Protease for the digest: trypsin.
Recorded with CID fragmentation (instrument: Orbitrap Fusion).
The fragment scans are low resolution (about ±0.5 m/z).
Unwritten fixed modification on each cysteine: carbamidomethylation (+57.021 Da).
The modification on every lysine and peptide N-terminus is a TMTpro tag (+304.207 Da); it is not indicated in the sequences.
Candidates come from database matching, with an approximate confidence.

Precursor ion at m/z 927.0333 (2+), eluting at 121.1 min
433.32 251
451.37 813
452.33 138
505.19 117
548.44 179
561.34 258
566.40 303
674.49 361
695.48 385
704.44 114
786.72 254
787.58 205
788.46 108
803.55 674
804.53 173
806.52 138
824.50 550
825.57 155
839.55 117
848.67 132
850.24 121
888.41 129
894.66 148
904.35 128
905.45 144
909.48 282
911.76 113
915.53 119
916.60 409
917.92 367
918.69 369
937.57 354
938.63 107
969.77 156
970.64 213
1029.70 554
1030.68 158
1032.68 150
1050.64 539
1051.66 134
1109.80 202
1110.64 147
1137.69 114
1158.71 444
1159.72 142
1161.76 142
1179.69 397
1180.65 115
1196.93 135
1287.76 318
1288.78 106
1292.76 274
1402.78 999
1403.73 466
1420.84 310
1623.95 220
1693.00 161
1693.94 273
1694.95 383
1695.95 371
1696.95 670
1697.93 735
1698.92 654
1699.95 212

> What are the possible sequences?
QQLELLEEDK - very high

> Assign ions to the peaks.
451.37 [y1 +K] | 566.40 [y2 +D] | 695.48 [y3 +E] | 824.50 [y4 +E] | 937.57 [y5 +L] | 1050.64 [y6 +L] | 1179.69 [y7 +E] | 1292.76 [y8 +L] | 1420.84 [y9 +Q] | 433.32 [b1 +Q] | 561.34 [b2 +Q] | 674.49 [b3 +L] | 803.55 [b4 +E] | 916.60 [b5 +L] | 1029.70 [b6 +L] | 1158.71 [b7 +E] | 1287.76 [b8 +E] | 1402.78 [b9 +D] | 548.44 [y2-H2O] | 806.52 [y4-H2O] | 1032.68 [y6-H2O] | 1161.76 [y7-H2O] | 917.92 [precursor-H2O(2+)] | 452.33 [y1 13C] | 804.53 [b4 13C] | 825.57 [y4 13C] | 938.63 [y5 13C] | 1030.68 [b6 13C] | 1051.66 [y6 13C] | 1159.72 [b7 13C] | 1180.65 [y7 13C] | 1288.78 [b8 13C] | 1403.73 [b9 13C]

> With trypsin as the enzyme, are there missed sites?
None present.

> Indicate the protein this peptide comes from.
Shootin-1 (SHTN1, A0MZ66), residues 308 to 317.

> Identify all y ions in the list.
y1, y2, y3, y4, y5, y6, y7, y8 and y9.

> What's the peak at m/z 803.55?
m/z 803.55 is labelled b4, which refers to the first 4 residues (QQLE), charge 1+.